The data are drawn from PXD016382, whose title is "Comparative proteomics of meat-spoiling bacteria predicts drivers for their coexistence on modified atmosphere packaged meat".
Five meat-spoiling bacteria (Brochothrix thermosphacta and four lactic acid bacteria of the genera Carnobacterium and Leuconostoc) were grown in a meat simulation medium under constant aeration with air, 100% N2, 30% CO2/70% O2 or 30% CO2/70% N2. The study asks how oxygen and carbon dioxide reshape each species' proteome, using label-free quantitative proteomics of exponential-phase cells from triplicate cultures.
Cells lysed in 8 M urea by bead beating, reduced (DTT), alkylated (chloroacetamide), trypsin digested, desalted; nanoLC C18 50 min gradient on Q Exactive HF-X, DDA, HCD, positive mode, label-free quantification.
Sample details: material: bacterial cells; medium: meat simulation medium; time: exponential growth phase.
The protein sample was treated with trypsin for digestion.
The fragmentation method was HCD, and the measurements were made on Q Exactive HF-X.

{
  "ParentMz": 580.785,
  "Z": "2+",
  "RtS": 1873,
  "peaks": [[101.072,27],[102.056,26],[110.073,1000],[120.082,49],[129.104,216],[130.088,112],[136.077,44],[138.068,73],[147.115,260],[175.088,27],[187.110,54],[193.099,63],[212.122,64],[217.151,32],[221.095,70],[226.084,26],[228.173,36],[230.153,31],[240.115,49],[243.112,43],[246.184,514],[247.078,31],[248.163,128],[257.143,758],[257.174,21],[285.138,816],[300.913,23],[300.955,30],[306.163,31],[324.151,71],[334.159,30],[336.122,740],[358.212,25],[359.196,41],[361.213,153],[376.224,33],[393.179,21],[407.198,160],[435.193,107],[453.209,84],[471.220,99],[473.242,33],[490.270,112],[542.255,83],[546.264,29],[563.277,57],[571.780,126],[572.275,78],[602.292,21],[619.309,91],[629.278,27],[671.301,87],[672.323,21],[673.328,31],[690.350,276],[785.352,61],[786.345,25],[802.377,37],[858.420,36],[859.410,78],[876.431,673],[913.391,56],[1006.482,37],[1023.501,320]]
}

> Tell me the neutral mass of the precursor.
1159.555 Da, obtained as 2 × (m/z − 1.00728).

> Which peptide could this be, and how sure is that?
{"HFWAENQTK": "99%"}

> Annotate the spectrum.
110.073 immonium H
285.138 b(2)
257.143 a(2)
876.431 y(7)
1023.501 y(8)
690.350 y(6)
147.115 y(1)
129.104 y(1)-H2O
248.163 y(2)
571.780 parent-H2O²⁺
490.270 y(4)
130.088 y(1)-NH3
471.220 b(3)
619.309 y(5)
671.301 b(5)
453.209 b(3)-H2O
542.255 b(4)
572.275 parent-NH3²⁺
859.410 y(7)-NH3
785.352 b(6)
120.082 immonium F
243.112 int NQ
359.196 y(3)-NH3
1006.482 y(8)-NH3
858.420 y(7)-H2O
376.224 y(3)
473.242 y(4)-NH3
673.328 y(6)-NH3
230.153 y(2)-H2O
306.163 int FW-CO
334.159 int FW
101.072 immonium Q
102.056 immonium E
358.212 y(3)-H2O
393.179 b(6)²⁺